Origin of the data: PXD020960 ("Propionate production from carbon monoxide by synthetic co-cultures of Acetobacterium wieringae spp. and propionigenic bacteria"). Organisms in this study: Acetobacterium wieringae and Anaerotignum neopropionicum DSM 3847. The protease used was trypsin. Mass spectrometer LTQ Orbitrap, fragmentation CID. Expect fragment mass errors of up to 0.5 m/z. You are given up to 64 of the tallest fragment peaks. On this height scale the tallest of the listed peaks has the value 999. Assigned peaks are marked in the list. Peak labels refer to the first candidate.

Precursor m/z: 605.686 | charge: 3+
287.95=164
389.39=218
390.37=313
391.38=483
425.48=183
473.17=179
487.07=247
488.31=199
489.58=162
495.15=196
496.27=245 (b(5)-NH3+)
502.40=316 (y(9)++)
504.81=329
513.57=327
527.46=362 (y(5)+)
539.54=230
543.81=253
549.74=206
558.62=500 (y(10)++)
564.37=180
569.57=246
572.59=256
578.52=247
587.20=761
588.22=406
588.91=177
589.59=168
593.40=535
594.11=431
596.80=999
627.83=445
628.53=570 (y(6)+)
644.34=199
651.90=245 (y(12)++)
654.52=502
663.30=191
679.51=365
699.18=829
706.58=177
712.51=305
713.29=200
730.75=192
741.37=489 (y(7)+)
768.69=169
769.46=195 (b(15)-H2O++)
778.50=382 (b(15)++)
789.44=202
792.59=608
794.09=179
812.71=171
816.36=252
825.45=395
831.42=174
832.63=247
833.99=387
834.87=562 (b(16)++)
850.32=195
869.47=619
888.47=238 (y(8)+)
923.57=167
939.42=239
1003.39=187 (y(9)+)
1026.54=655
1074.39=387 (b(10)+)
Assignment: QSLAISVIDM[Oxidation]ITPIGIK (90%)
Calculated mass: 1814.0223 Da | Explained intensity: 22% | Cleavages seen: 9 of 16 | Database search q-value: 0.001 | Protein match: ABC transporter substrate-binding protein (FXB42_09930, A0A5D0WKR7) | Residues: 379-395